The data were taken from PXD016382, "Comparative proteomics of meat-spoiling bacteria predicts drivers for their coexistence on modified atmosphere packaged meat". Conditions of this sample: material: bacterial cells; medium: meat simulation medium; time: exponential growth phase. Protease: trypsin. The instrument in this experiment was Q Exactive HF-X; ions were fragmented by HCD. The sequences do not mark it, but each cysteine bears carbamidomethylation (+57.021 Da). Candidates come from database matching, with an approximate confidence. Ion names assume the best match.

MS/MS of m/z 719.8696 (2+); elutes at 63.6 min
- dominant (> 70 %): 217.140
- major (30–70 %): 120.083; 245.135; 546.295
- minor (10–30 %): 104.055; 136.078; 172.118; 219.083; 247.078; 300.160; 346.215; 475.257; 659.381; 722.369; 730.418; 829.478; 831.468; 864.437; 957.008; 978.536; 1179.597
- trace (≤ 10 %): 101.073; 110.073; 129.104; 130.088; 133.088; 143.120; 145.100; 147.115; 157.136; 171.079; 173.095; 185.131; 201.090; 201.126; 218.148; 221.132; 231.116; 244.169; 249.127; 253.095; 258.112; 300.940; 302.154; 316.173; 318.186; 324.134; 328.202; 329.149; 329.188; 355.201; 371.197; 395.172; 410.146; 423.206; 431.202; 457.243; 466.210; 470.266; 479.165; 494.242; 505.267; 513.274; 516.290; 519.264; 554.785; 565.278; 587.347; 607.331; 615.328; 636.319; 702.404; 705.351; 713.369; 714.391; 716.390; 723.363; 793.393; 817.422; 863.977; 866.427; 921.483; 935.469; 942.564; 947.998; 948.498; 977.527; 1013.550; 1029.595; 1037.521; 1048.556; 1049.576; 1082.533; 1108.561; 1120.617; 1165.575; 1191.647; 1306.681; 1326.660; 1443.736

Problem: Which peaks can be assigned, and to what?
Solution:
ion	m/z
y1	147.115
y2	244.169
y5	587.347
y6	716.390
y7	829.478
y8	942.564
y9	1029.595
b2	247.078
b3	410.146
y1-18	129.104
y1-17	130.088
y3-18	355.201
y11-17	1306.681
b4-18	479.165
a2	219.083
immonium M	104.055
immonium Y	136.078

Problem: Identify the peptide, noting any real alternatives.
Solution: DMYSILETIEPK [high, 99%]
Probable co-eluting peptide: MLADIAVHDAAAFTALAEQAK, 3+, precursor 719.71. Ions: b2 245.135, b3 316.173, y3 346.215, b4 431.202, y4 475.257, y5 546.295, b6 615.328, y6 659.381, b7 714.391, y7 730.418, y8 831.468, y9 978.536, b10 1037.521, y10 1049.576, b11 1108.561, y11 1120.617, b12 1179.597, y12 1191.647, y14 1443.736